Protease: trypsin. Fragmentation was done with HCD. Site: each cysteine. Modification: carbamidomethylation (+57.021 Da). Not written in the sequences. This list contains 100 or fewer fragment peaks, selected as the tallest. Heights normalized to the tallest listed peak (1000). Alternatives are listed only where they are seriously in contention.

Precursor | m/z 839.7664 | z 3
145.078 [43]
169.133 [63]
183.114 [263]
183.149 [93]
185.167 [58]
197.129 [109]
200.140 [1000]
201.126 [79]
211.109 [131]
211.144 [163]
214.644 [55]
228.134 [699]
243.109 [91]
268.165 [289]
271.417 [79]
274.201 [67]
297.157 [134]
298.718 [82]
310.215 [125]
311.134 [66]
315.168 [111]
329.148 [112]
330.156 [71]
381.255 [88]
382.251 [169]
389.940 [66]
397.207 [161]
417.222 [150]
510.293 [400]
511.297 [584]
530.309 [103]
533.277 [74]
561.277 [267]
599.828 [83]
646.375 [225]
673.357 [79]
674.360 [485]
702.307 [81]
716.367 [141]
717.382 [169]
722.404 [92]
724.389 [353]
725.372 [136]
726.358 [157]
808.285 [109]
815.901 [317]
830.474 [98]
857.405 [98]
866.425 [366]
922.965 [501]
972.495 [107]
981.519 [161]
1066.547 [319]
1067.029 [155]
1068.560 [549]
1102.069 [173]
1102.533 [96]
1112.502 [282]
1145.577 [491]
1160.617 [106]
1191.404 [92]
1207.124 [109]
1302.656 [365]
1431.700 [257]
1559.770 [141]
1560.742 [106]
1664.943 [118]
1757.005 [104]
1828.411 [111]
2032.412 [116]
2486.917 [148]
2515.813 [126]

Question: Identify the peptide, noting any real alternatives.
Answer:
#1 NLSASTVLTAQESFSGSLGHLQNR	0.99

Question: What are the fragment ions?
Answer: 417.222: y3, 530.309: y4, 724.389: y6, 981.519: y9, 1068.560: y10, 1431.700: y13, 716.367: y13(2+), 1559.770: y14, 815.901: y15(2+), 866.425: y16(2+), 922.965: y17(2+), 972.495: y18(2+), 1066.547: y20(2+), 1102.069: y21(2+), 1145.577: y22(2+), 228.134: b2, 315.168: b3, 673.357: b7, 1302.656: b13, 857.405: y16-H2O(2+), 211.109: b2-NH3, 297.157: b3-H2O, 200.140: a2, 183.114: int(LS-H2O), 201.126: int(LS), 243.109: int(QN), 311.134: int(AQE-H2O), 329.148: int(AQE)

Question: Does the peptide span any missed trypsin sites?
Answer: It has none.

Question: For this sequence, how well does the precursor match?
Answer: Calculated m/z 839.7613 implies an error of +6.1 ppm.